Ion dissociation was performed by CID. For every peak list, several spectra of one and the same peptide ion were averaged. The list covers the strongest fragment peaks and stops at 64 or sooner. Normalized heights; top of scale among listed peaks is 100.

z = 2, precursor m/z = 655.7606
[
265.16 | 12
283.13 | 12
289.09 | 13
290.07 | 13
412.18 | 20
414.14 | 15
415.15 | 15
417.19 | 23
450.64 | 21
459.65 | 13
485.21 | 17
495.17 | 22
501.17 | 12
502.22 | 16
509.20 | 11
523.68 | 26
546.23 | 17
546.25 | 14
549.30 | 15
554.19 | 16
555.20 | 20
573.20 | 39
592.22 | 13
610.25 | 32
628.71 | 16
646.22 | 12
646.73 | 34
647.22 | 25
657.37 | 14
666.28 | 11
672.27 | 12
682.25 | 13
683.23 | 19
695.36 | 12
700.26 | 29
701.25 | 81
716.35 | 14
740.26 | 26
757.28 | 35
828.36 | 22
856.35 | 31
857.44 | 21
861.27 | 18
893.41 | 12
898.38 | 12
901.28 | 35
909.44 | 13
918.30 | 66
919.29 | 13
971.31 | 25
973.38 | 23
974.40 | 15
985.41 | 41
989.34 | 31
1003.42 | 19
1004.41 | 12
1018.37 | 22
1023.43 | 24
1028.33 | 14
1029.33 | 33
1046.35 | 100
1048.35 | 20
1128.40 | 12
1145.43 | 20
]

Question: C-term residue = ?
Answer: Phenylalanine [F].

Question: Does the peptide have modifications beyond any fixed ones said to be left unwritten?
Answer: Yes. The peptide carries the following: carbamidomethylation on C2 and carbamidomethylation on C7.

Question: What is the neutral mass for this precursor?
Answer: Taking the proton mass 1.00728 off the m/z and then multiplying by 2 gives 1309.507 Da.

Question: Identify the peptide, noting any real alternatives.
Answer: EC[+57.0215]PNAEC[+57.0215]GAGVF (high, 99%)

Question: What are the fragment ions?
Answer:
y(2): 265.16
y(6): 610.25
b(2): 290.07
b(4): 501.17
b(6): 701.25
b(7): 861.27
b(8): 918.30
b(9): 989.34
b(10): 1046.35
b(11): 1145.43
y(10)-H2O: 1003.42
y(10)-NH3: 1004.41
b(5)-H2O: 554.19
b(6)-H2O: 683.23
b(8)-NH3: 901.28
b(9)-H2O: 971.31
b(10)-H2O: 1028.33
b(10)-NH3: 1029.33
b(11)-NH3: 1128.40
a(10): 1018.37
p-H2O++: 646.73
p-NH3++: 647.22
PNA internal: 283.13
C[+57.0215]GA internal: 289.09
PNAE internal: 412.18

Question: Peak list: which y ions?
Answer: y2 and y6.